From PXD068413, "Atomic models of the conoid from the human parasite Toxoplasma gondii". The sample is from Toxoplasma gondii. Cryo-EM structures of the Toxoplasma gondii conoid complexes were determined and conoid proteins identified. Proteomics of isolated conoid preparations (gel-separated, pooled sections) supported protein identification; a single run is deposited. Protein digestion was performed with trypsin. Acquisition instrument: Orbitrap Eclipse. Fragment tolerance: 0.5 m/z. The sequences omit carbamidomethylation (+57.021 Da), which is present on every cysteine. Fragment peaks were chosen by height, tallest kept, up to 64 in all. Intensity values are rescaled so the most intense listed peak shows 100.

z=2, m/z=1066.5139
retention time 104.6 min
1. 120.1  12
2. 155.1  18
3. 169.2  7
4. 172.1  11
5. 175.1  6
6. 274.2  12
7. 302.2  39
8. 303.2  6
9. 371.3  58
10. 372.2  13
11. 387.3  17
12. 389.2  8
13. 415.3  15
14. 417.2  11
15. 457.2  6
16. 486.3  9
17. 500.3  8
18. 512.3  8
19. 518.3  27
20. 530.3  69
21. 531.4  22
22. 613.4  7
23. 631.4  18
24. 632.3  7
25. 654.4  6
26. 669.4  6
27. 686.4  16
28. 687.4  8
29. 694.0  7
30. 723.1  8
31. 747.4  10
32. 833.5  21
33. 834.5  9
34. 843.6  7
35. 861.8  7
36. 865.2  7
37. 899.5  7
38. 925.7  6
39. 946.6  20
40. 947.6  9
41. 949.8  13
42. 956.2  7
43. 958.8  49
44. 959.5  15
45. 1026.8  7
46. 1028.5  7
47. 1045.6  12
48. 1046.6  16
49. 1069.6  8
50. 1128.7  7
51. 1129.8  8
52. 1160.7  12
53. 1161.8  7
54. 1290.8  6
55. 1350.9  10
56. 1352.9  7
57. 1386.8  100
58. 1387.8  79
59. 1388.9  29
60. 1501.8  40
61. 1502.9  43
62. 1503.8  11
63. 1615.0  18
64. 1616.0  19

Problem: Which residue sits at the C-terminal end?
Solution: R (arginine).

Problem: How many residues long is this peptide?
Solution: 19 residues in total.

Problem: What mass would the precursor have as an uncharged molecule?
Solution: 2131.013 Da. Working: subtract the proton mass 1.00728 from the m/z, then multiply by 2.

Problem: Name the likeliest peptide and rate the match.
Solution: TDPGFIDPEDVLFAEDPVR
Match confidence: 0.99
Alternative assignments: none

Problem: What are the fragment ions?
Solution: 1386.8 y12 | 1387.8 y12 iso1 | 371.3 b4 or y3 | 958.8 y17++ | 1502.9 y13 iso1 | 1501.8 y13 | 518.3 b5 | 833.5 y7 | 946.6 y8 | 1616.0 y14 iso1 | 631.4 b6 | 1615.0 y14 | 686.4 y6 | 949.8 y17-H2O++ | 120.1 imm(F) | 1160.7 y10 | 1045.6 y9 | 274.2 y2 | 834.5 y7 iso1 | 947.6 y8 iso1 | 486.3 y4 | 1069.6 b10-H2O | 687.4 y6 iso1 | 500.3 b5-H2O | 694.0 y12++ | 613.4 b6-H2O | 843.6 b8 | 1161.8 y10 iso1 | 632.3 b6 iso1 | 1028.5 y9-NH3 | 669.4 y6-NH3 | 175.1 y1

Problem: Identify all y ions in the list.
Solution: y1, y2, y4, y6, y7, y8, y9, y10, y12, y13, y14 and y17.

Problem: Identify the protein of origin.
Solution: Enoyl-CoA hydratase/isomerase family protein (TGME49_294190, A0A125YR83), residues 183 to 201.

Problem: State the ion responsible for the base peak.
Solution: m/z 1386.8: y12, the last 12 residues (PEDVLFAEDPVR), charge 1+.